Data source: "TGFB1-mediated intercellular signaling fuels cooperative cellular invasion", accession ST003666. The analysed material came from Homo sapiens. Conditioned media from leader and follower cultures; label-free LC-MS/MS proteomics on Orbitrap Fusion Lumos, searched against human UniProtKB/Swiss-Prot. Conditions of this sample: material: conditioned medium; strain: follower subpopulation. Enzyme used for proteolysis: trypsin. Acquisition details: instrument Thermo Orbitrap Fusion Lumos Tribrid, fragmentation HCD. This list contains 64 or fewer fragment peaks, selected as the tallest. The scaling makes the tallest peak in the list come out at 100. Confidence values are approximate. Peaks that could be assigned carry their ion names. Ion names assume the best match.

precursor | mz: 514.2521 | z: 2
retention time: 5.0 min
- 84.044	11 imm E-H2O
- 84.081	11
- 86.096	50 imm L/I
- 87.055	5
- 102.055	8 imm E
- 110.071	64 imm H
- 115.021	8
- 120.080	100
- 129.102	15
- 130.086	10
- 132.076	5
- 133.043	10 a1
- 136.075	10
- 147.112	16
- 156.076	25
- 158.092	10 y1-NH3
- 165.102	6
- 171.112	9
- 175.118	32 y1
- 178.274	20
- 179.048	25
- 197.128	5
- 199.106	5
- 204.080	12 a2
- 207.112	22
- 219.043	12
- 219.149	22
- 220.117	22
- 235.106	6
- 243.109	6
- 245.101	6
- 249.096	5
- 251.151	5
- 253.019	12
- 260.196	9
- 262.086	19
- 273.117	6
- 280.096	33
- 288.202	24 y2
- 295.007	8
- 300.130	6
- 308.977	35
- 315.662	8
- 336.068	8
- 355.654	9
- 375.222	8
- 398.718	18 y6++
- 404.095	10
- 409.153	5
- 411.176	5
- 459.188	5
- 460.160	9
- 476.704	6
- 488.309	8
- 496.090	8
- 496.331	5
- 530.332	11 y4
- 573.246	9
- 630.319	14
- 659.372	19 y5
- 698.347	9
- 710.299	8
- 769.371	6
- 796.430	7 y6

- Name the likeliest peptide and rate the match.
  C(cam)AHEELLR
Probability correct: 0.98

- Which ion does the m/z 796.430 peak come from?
  m/z 796.430 is labelled y6, which refers to the last 6 residues (HEELLR), charge 1+.